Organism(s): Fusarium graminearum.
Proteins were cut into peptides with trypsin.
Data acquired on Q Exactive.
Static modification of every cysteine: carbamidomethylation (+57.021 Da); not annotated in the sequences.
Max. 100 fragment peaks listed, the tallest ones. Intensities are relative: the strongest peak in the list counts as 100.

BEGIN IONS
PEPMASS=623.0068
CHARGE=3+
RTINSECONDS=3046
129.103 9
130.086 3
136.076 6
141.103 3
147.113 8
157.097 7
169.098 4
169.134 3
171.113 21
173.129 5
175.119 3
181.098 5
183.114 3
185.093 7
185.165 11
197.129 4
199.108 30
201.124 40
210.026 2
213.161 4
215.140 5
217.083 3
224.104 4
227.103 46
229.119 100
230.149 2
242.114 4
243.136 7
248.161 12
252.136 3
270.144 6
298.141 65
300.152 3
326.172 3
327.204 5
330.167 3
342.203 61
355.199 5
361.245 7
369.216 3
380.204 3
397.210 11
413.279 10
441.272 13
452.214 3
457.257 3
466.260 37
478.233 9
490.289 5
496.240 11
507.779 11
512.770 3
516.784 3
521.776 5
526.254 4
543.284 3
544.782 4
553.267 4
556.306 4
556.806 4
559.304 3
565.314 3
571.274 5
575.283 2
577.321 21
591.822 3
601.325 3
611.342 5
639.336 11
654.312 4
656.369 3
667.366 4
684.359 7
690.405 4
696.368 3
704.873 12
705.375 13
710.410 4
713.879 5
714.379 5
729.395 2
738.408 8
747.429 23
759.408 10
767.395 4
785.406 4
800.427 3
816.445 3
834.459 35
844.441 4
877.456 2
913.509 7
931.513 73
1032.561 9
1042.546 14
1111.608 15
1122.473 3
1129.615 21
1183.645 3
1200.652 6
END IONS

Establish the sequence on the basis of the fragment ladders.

Precursor m/z 623.0068 at 3+ works out to 1865.999 Da neutral mass.

In the y series, reading runs from the C-terminus and begins at water plus a proton (19.018):
y1 147.113: +128.095 = K
y2 248.161: +101.048 = T
y3 361.245: +113.084 = L/I
y4 490.289: +129.044 = E
y5 577.321: +87.032 = S
y6 690.405: +113.084 = L/I
y7 747.429: +57.024 = G
y8 834.459: +87.030 = S
y9 931.513: +97.054 = P
y10 1032.561: +101.048 = T
y11 1129.615: +97.054 = P
y12 1200.652: +71.037 = A
Interval from the last y ion to the full peptide (MH+): 666.35 = residues left unassigned

b ladder, read from the N-terminal end, beginning with a proton (1.007):
b2 229.119: +228.112 = possibly D + L/I, or E + V, or M + P
b3 342.203: +113.084 = L/I
b4 441.272: +99.069 = V
b6 667.366: +226.094 = possibly E + P
b7 738.408: +71.042 = A

Reading, N- to C-terminus: (228.112 Da)LV(226.094 Da)APTPSGLSELTK (unresolved stretches are given as masses). Leu and Ile weigh the same, so both are written L.

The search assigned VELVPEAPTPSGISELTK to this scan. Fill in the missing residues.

228.112 = VE (calculated 228.111)
226.094 = PE (calculated 226.095)
Calculated mass 1865.999 Da; observed 1865.999 Da.

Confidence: very high
Peaks accounted for: y1-H2O 129.103; y1-NH3 130.086; internal-AP-CO 141.103; y1 147.113; internal-PS-CO 157.097; internal-AP 169.098; internal-VP-CO 169.134; internal-GI 171.113; internal-PT-H2O 181.098; internal-PS 185.093; internal-LV-CO 185.165; internal-VP 197.129; internal-PT 199.108; a2 201.124; internal-LV 213.161; internal-LT 215.140; internal-SE 217.083; internal-PSG-H2O 224.104; internal-PE 227.103; b2 229.119; y2-H2O 230.149; internal-PSG 242.114; internal-EL 243.136; y2 248.161; internal-APT-H2O 252.136; internal-APT 270.144; internal-PEA 298.141; internal-VPE 326.172; internal-ISE 330.167; b3 342.203; internal-PSGI 355.199; y3 361.245; internal-VPEA 397.210; a4 413.279; b4 441.272; y9-H2O++ 457.257; y9++ 466.260; y4 490.289; internal-PEAPT 496.240; y10-H2O++ 507.779; y10++ 516.784; y11-H2O++ 556.306; y11-H2O++ isotope 556.806; y11++ 565.314; internal-PSGISE 571.274; y5 577.321; y12-H2O++ 591.822; b6 667.366; y6 690.405; y14-H2O++ 704.873; y14-H2O++ isotope 705.375; a7 710.410; y14++ 713.879; y14++ isotope 714.379; b7 738.408; y7 747.429; y8-H2O 816.445; y8 834.459; y9-H2O 913.509; y9 931.513; y10 1032.561; y11-H2O 1111.608; y11 1129.615; y12 1200.652